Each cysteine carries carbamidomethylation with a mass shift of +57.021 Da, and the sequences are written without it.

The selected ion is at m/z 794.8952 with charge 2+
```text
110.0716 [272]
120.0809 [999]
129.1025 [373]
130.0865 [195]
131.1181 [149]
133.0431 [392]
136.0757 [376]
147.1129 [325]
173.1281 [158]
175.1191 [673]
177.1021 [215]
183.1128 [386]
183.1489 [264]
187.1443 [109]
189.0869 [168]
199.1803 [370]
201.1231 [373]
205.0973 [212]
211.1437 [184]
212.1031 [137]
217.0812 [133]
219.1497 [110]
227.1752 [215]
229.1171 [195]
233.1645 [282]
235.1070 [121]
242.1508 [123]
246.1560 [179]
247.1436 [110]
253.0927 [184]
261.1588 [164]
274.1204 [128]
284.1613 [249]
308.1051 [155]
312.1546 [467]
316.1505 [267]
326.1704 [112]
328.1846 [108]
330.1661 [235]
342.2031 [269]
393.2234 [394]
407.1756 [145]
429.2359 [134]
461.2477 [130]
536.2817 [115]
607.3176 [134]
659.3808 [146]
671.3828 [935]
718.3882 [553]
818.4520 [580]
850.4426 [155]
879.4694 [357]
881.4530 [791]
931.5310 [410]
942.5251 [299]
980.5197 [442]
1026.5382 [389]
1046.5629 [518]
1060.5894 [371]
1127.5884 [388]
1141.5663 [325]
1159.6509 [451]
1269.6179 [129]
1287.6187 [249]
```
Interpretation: TSLCFVYPLDFAR
Chance of being right: 99%
Not ruled out: -
PTMs: only the fixed ones | Molecular formula: C74H109N17O20S | Explained intensity: 33% | Cleavages seen: 9 of 12 | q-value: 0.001 | Termini: one end was not made by the enzyme
Assignments:
m/z 120.0809: imm(F)
m/z 133.0431: imm(C(cam))
m/z 136.0757: imm(Y)
m/z 175.1191: y1
m/z 189.0869: b2
m/z 246.1560: y2
m/z 284.1613: b3-H2O
m/z 326.1704: internal PLD
m/z 393.2234: y3
m/z 407.1756: internal CFV
m/z 718.3882: y6
m/z 881.4530: y7
m/z 980.5197: y8
m/z 1127.5884: y9
m/z 1269.6179: y10-H2O
m/z 1287.6187: y10

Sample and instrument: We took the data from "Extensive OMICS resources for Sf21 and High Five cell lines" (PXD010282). The study covers Spodoptera frugiperda and Trichoplusia ni. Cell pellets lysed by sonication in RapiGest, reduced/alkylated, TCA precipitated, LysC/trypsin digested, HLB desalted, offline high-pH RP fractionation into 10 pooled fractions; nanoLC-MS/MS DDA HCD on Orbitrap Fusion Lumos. Conditions of this sample: strain: Sf21; material: cells; extract: tryptic peptides, high pH reversed-phase prefractionated; method: MaxQuant Andromeda peak list, HCD FTMS. The proteins were cleaved with trypsin. Multiply charged fragments may be listed at their singly charged m/z, since the data were charge-deconvoluted.